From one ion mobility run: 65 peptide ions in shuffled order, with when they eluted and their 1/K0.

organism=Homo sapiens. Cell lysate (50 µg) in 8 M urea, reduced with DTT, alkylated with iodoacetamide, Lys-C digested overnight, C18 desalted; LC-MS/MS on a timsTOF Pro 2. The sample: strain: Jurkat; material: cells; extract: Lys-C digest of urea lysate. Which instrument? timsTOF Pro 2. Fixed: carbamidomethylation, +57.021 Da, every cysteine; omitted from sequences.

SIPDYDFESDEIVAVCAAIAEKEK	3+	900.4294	43.6	1.096
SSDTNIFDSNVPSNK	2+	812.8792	28.2	1.006
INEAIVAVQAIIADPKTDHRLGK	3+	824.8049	37.3	1.014
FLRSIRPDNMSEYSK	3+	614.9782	25.0	0.878
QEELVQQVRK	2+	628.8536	18.8	0.910
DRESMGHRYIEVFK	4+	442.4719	25.2	0.748
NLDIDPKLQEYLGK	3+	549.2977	36.0	0.835
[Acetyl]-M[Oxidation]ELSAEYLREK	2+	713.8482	30.5	1.018
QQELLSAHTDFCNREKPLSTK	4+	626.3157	24.8	0.876
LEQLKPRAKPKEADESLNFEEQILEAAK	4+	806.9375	32.9	1.008
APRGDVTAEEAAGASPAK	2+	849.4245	18.4	1.045
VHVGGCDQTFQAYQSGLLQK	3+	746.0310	31.1	0.909
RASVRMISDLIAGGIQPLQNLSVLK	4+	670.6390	46.2	0.941
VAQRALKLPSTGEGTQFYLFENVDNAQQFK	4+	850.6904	38.5	1.057
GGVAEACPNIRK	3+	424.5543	17.8	0.723
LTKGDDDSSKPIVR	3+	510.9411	31.0	0.781
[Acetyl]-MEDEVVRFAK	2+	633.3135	34.9	0.944
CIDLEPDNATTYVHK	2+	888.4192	28.3	1.100
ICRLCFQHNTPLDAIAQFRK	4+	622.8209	34.3	0.873
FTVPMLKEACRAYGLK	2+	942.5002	34.1	1.172
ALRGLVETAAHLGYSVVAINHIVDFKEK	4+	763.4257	43.8	0.988
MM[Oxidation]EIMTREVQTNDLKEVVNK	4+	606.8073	28.7	0.878
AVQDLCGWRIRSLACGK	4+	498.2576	30.8	0.744
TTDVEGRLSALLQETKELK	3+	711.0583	40.0	0.988
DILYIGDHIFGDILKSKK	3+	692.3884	43.9	0.897
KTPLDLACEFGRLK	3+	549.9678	35.7	0.816
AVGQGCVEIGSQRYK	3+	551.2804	21.7	0.859
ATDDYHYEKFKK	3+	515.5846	16.5	0.739
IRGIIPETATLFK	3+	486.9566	36.6	0.720
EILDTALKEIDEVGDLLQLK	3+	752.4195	56.6	0.986
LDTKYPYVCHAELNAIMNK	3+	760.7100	32.2	0.937
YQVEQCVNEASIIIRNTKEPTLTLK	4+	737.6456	37.9	0.961
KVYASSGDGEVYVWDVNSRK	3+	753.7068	28.0	0.995
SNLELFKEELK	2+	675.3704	31.7	1.003
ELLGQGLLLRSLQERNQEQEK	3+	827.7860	35.8	1.030
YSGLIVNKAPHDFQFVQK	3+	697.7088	31.1	0.945
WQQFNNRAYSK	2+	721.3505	21.6	0.964
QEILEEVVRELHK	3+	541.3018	37.3	0.772
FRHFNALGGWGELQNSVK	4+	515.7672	33.3	0.829
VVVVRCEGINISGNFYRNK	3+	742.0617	29.9	0.995
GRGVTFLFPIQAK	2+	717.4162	37.5	0.997
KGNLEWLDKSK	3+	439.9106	22.9	0.725
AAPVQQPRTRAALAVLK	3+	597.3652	24.2	0.875
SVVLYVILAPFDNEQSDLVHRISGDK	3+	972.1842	48.5	1.035
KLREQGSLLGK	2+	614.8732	17.7	0.903
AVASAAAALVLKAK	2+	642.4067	30.8	1.015
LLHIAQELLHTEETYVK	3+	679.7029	38.5	0.935
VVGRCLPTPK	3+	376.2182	19.7	0.727
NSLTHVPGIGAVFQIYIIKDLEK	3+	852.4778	47.0	1.072
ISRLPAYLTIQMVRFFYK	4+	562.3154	46.9	0.825
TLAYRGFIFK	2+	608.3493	33.4	0.945
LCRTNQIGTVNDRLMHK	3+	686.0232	21.4	0.914
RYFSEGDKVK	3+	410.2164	16.1	0.716
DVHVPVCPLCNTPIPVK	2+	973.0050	35.6	1.142
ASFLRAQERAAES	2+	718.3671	20.9	0.976
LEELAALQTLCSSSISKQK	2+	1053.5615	36.2	1.262
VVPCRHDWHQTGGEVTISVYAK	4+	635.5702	26.0	0.888
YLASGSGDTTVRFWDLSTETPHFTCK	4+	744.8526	38.0	0.950
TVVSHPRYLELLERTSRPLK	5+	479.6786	29.7	0.803
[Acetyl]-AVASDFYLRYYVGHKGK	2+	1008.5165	35.0	1.186
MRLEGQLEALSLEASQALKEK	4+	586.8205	41.6	0.892
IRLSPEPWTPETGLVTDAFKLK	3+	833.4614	41.7	1.082
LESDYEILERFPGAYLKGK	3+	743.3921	38.4	0.897
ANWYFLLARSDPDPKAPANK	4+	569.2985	36.0	0.908
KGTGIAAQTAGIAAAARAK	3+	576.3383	23.6	0.911